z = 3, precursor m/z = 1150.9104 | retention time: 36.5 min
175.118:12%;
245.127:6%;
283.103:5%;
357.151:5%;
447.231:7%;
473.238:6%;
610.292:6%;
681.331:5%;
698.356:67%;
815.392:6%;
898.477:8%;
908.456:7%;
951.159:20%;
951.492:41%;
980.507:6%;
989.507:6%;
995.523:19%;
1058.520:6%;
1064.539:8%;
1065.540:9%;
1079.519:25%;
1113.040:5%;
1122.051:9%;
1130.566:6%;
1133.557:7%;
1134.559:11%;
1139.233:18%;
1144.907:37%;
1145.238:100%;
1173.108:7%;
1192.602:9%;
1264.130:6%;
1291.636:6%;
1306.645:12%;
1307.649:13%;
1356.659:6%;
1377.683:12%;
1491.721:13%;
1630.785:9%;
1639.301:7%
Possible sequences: {"QLNEDLRIRLTGSYYHNANLGNANIYSANR": 0.90}
Mods: none
Matched intensity: 47%
Bonds covered: 11 of 29
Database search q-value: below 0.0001
Protein match: Porin (Fjoh_1779, A5FJ03)
Organism: Flavobacterium johnsoniae
Neutral mass: 3449.709 Da
Fragment annotation: 175.118 -> y1 | 357.151 -> int. GNAN | 447.231 -> y4 | 610.292 -> y5 | 908.456 -> y8 | 980.507 -> b16++ | 1079.519 -> y10 | 1144.907 -> p-H2O+++ | 1145.238 -> p-NH3+++ | 1192.602 -> y11 | 1291.636 -> y23++ | 1306.645 -> y12 | 1307.649 -> b23++ | 1377.683 -> y13 | 1491.721 -> y14

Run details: Material from Flavobacterium johnsoniae UW101 was analysed. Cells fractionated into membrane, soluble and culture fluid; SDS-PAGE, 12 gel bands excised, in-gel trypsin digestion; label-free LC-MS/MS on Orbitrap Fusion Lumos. Conditions of this sample: strain: UW101; extract: SDS-PAGE gel bands, trypsin digest. Digest: trypsin. The instrument used was Orbitrap Fusion Lumos.